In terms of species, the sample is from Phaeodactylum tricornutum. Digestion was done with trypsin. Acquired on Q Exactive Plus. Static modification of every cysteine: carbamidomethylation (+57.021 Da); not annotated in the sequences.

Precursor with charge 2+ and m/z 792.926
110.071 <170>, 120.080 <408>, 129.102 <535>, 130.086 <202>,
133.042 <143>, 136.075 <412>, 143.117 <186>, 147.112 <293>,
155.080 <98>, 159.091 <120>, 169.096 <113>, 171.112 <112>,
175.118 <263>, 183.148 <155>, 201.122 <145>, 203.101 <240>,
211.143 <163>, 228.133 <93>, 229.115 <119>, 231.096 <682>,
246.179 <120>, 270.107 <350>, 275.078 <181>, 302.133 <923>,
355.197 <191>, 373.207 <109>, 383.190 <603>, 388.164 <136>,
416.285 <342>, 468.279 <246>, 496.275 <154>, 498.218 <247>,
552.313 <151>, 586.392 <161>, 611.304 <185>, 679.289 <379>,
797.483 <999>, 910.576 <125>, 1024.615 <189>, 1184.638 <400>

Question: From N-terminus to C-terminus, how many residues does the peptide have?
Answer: It contains 15 residues.

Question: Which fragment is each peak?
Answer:
- y8, 797.483
- b3, 302.133
- b2, 231.096
- b4-H2O, 383.190
- y1-H2O, 129.102
- y11, 1184.638
- y4, 416.285
- y1, 147.112
- a2, 203.101
- y1-NH3, 130.086
- y10, 1024.615
- int AV-CO, 143.117
- int CN, 275.078
- int LP, 211.143
- y6, 586.392
- int LP-CO, 183.148
- int PNGIGI, 552.313
- C(cam) immonium, 133.042
- int CNL, 388.164
- y2, 246.179
- int AV, 171.112
- int NL, 228.133

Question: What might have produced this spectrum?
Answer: TEAVCNLPNGIGIVK (confident, 99%)